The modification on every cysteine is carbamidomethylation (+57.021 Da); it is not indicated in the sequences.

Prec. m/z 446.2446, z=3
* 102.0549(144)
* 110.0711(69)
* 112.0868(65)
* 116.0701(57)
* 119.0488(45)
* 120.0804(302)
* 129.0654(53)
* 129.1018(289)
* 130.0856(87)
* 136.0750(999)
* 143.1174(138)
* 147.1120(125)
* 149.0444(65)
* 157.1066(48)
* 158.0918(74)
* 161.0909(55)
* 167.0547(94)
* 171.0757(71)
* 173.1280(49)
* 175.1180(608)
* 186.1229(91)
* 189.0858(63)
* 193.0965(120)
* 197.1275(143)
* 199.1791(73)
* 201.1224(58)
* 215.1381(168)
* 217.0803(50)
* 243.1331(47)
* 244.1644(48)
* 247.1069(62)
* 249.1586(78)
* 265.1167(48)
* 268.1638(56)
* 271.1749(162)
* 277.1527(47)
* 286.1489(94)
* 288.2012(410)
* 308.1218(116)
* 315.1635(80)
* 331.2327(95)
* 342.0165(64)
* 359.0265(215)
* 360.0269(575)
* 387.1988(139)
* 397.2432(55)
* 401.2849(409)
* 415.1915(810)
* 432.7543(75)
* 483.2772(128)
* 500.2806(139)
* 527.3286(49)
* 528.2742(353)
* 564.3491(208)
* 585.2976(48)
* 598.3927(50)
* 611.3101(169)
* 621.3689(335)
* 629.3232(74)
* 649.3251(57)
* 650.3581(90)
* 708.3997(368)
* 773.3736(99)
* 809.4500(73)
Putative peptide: REEITSGYIIR, 0.99
Calculated mass: 1335.7147 Da | Error: -2.0 ppm | Explained intensity: 66% | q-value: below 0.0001 | Organism: Phaeodactylum tricornutum | Measured neutral mass: 1335.712 Da
Annotated peaks:
* 102.0549(144) [E immonium]
* 110.0711(69) [?]
* 112.0868(65) [R-NH3 immonium]
* 116.0701(57) [?]
* 119.0488(45) [?]
* 120.0804(302) [?]
* 129.0654(53) [?]
* 129.1018(289) [?]
* 130.0856(87) [?]
* 136.0750(999) [Y immonium]
* 143.1174(138) [?]
* 147.1120(125) [?]
* 149.0444(65) [?]
* 157.1066(48) [y1-H2O]
* 158.0918(74) [y1-NH3]
* 161.0909(55) [internal TS-CO]
* 167.0547(94) [?]
* 171.0757(71) [internal TS-H2O]
* 173.1280(49) [?]
* 175.1180(608) [y1]
* 186.1229(91) [?]
* 189.0858(63) [internal TS]
* 193.0965(120) [?]
* 197.1275(143) [internal IT-H2O]
* 199.1791(73) [?]
* 201.1224(58) [?]
* 215.1381(168) [internal IT]
* 217.0803(50) [?]
* 243.1331(47) [internal EI]
* 244.1644(48) [?]
* 247.1069(62) [?]
* 249.1586(78) [internal YI-CO]
* 265.1167(48) [?]
* 268.1638(56) [?]
* 271.1749(162) [y2-NH3]
* 277.1527(47) [internal YI]
* 286.1489(94) [b2]
* 288.2012(410) [y2]
* 308.1218(116) [internal SGY]
* 315.1635(80) [b5++]
* 331.2327(95) [?]
* 342.0165(64) [?]
* 359.0265(215) [?]
* 360.0269(575) [?]
* 387.1988(139) [a3]
* 397.2432(55) [?]
* 401.2849(409) [y3]
* 415.1915(810) [b3]
* 432.7543(75) [?]
* 483.2772(128) [?]
* 500.2806(139) [a4]
* 527.3286(49) [?]
* 528.2742(353) [b4]
* 564.3491(208) [y4]
* 585.2976(48) [?]
* 598.3927(50) [?]
* 611.3101(169) [b5-H2O]
* 621.3689(335) [y5]
* 629.3232(74) [b5]
* 649.3251(57) [?]
* 650.3581(90) [?]
* 708.3997(368) [y6]
* 773.3736(99) [b7]
* 809.4500(73) [y7]

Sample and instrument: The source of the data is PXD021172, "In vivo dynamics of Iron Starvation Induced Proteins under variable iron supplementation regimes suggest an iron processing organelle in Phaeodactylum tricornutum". The biological source of the sample is Phaeodactylum tricornutum. Digestion of the proteins employed trypsin. Instrument of acquisition: Q Exactive Plus.